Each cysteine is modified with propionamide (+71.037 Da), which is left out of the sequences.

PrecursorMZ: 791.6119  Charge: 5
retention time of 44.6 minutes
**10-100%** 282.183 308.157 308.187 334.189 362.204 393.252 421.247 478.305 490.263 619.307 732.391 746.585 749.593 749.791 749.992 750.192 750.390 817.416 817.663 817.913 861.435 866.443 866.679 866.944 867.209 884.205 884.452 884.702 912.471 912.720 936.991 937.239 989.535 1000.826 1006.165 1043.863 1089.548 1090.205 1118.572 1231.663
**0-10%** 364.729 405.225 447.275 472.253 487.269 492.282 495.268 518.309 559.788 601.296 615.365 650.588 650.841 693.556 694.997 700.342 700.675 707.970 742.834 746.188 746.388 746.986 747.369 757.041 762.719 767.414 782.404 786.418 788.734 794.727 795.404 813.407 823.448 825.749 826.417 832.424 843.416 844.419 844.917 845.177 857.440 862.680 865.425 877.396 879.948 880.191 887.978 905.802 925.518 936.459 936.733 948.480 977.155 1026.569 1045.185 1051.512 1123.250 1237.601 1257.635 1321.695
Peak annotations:
mz,ion
308.157,b3
362.204,y3
393.252,a4
421.247,b4
472.253,y4-H2O
490.263,y4
492.282,b5
495.268,y8^2
559.788,y9^2
601.296,y5-H2O
619.307,y5
732.391,y6
749.593,y34^5
749.791,y34^5 iso1
749.992,y34^5 iso2
750.192,y34^5 iso3
823.448,y14^2
843.416,y7-H2O
844.419,y7-H2O iso1
861.435,y7
887.978,y15^2
977.155,y26^3
989.535,y8
1006.165,y27^3
1043.863,y28^3
1089.548,y29^3
1118.572,y9
1231.663,y10
Proposed sequence: (pyro)-QVPIAPVHLSSEDGGDRLSTHELTSLLEKELEQSQK [very likely]
Molecular formula: C170H277N47O61
Calculated monoisotopic mass: 3953.0018 Da
Intensity explained: 39%
Bonds covered: 18 of 35
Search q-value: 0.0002
Protein match: Myosin phosphatase Rho-interacting protein (MPRIP, Q6WCQ1)
Location: 653-688
Taxon: Homo sapiens
Stretches of unproven order: Q1-V2, P6-V7, S11-H21, L23-L26, S34-K36

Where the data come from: organism=Homo sapiens. Conditions of this sample: material: primary hepatic stellate cells; treatment: vehicle (PBS); time: 1 h; extract: anti-His tag co-immunoprecipitation. enzyme=trypsin. Fragment spectra were generated by HCD and measured on Orbitrap Fusion.